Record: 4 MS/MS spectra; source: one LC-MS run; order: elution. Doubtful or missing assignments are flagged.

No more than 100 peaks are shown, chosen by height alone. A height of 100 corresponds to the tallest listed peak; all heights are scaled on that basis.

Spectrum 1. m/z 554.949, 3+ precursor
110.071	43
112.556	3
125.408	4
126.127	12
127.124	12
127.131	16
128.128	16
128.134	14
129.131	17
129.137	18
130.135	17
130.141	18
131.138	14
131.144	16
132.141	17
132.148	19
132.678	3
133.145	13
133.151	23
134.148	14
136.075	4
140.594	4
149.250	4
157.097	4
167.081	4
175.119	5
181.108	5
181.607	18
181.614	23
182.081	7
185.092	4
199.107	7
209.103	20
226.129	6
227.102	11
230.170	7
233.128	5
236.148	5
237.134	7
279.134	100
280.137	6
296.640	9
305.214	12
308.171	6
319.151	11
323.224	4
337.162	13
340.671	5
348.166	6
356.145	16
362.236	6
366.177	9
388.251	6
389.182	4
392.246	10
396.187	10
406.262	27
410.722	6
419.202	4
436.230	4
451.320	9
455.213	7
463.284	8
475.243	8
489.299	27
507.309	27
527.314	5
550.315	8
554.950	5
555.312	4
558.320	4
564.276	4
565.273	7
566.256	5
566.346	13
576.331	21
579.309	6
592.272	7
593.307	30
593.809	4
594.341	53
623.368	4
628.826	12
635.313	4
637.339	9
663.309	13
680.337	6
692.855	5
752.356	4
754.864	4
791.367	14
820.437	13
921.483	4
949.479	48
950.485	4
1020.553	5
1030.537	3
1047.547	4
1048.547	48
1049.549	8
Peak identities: 182.081: y1 +Y; 279.134: y2 +P; 406.262: b1 +[+304.2071]-T; 507.309: b2 +T; 594.341: b3 +S; 820.437: b5 +PE; 949.479: b6 +E; 1048.547: b7 +V; 593.307: b8^2 +H; 628.826: b9^2 +A; 692.855: b10^2 +Q; 389.182: y3-18; 489.299: b2-18; 576.331: b3-18; 1030.537: b7-18; 566.346: a3; 921.483: a6; 1020.553: a7; 554.950: prec^3; 157.097: internal SP-28; 167.081: internal SP-18; 181.108: internal HA-28; 185.092: internal SP; 199.107: internal PE-28; 209.103: internal HA; 227.102: internal PE; 237.134: internal VH; 308.171: internal VHA; 337.162: internal HAQ; 348.166: internal EVH-18; 356.145: internal PEE; 366.177: internal EVH; 436.230: internal VHAQ; 455.213: internal PEEV; 592.272: internal PEEVH; 663.309: internal PEEVHA; 110.071: imm H; 136.075: imm Y; 305.214: whole tag; 126.127: reporter ion; 127.124: reporter ion; 127.131: reporter ion; 128.128: reporter ion; 128.134: reporter ion; 129.131: reporter ion; 129.137: reporter ion; 130.135: reporter ion; 130.141: reporter ion; 131.138: reporter ion; 131.144: reporter ion; 132.141: reporter ion; 132.148: reporter ion; 133.145: reporter ion; 133.151: reporter ion; 134.148: reporter ion; 280.137: y2 M+1; 593.809: b8^2 M+1; 950.485: b6 M+1; 1049.549: b7 M+1
Peptide call: [+304.2071]-TTSPEEVHAQPY (99%)
PTMs: a TMTpro tag on the N-terminus; Formula: C67[13C]7H112N16[15N]2O25; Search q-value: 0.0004; Protein match: Ubiquitin carboxyl-terminal hydrolase 11 (USP11, P51784)

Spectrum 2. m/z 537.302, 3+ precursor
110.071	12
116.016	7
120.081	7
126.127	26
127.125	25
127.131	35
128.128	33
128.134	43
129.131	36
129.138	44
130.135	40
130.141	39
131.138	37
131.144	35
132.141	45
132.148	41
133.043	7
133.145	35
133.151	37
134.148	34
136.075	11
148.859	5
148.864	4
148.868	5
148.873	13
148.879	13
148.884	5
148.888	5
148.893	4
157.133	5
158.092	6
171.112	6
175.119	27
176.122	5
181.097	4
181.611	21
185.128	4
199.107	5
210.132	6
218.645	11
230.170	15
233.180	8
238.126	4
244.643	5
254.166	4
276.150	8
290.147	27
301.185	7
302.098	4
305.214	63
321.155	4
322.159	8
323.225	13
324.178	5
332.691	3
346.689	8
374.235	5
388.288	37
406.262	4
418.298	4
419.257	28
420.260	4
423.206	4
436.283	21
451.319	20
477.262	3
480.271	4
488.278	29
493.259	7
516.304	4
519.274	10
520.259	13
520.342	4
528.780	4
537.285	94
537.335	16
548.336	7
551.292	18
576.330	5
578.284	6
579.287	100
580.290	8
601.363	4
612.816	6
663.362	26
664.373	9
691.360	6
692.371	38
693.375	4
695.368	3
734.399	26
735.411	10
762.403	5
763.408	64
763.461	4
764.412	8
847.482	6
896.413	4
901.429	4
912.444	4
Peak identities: 451.319: y1 +K[+304.2071]; 548.336: y2 +D[-18.0106]; 663.362: y3 +D; 734.399: y4 +A; 847.482: y5 +L; 516.304: y7^2 +LA; 419.257: b1 +[+304.2071]-N; 579.287: b2 +C[+57.0215]; 692.371: b3 +L; 763.408: b4 +A; 551.292: a2; 735.411: a4; 133.043: imm C(cam); 305.214: whole tag; 126.127: reporter ion; 127.125: reporter ion; 127.131: reporter ion; 128.128: reporter ion; 128.134: reporter ion; 129.131: reporter ion; 129.138: reporter ion; 130.135: reporter ion; 130.141: reporter ion; 131.138: reporter ion; 131.144: reporter ion; 132.141: reporter ion; 132.148: reporter ion; 133.145: reporter ion; 133.151: reporter ion; 134.148: reporter ion; 420.260: b1 M+1; 580.290: b2 M+1; 693.375: b3 M+1; 764.412: b4 M+1
Peptide call: [+304.2071]-NC[+57.0215]LALADD[-18.0106]K[+304.2071] (70%); else [+304.2071]-NC[+57.0215]LALAD[-18.0106]DK[+304.2071] (20%)
These differ only in where the modification sits.
Protein match: Core histone macro-H2A.1 (MACROH2A1, O75367)

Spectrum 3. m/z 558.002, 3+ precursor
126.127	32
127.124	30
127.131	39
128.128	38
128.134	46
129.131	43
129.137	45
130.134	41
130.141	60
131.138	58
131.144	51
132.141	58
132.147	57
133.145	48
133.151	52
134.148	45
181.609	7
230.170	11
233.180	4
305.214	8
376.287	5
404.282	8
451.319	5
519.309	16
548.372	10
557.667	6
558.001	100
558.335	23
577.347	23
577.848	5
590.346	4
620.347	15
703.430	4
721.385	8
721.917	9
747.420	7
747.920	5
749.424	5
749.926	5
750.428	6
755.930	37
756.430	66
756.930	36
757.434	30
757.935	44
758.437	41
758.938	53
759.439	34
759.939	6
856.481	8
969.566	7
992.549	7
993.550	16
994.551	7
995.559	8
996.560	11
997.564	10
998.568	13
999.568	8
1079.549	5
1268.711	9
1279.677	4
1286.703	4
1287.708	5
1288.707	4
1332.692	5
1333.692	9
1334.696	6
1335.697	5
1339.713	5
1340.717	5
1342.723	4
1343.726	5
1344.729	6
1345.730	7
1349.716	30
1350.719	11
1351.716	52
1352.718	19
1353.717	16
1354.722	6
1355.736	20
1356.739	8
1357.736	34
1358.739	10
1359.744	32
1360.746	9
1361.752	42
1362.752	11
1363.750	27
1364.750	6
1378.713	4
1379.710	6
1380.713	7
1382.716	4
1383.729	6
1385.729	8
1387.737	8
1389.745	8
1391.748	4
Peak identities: none made
Peptide call: not identified

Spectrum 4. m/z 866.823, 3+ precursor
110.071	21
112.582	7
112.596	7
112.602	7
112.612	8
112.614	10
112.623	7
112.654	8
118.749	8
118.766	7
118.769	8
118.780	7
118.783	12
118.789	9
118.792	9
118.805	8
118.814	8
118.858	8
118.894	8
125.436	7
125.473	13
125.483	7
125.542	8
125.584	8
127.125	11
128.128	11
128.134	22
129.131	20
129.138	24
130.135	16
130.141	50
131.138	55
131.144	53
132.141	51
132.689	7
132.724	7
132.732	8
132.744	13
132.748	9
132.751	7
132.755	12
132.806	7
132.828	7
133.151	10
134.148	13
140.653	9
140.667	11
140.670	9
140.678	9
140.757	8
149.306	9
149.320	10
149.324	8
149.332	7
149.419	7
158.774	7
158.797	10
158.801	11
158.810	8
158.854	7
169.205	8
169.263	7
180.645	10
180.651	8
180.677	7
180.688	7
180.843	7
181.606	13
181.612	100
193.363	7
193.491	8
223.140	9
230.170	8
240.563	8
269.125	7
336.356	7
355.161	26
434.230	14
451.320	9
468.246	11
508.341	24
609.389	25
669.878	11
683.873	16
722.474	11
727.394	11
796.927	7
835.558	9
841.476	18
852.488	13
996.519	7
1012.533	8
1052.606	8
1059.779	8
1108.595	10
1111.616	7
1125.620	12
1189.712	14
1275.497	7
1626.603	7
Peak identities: 451.320: y1 +K[+304.2071]; 508.341: y2 +G; 609.389: y3 +T; 722.474: y4 +I; 835.558: y5 +L; 1189.712: y8 +PEQ; 727.394: b4; 1012.533: b6 +RQ[+0.9840]; 1125.620: b7 +L; 1108.595: b7-17; 110.071: imm H; 127.125: reporter ion; 128.128: reporter ion; 128.134: reporter ion; 129.131: reporter ion; 129.138: reporter ion; 130.135: reporter ion; 130.141: reporter ion; 131.138: reporter ion; 131.144: reporter ion; 132.141: reporter ion; 133.151: reporter ion; 134.148: reporter ion
Peptide call: [+304.2071]-TGTYRQ[+0.9840]LFHPEQLITGK[+304.2071] (80%)

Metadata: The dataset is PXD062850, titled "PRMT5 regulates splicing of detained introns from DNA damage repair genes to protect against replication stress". Sample origin: Homo sapiens. Experimental condition: material: Merkel cell carcinoma cells. Proteolysis was carried out with trypsin. Spectra were acquired by HCD fragmentation; the instrument was Orbitrap Eclipse.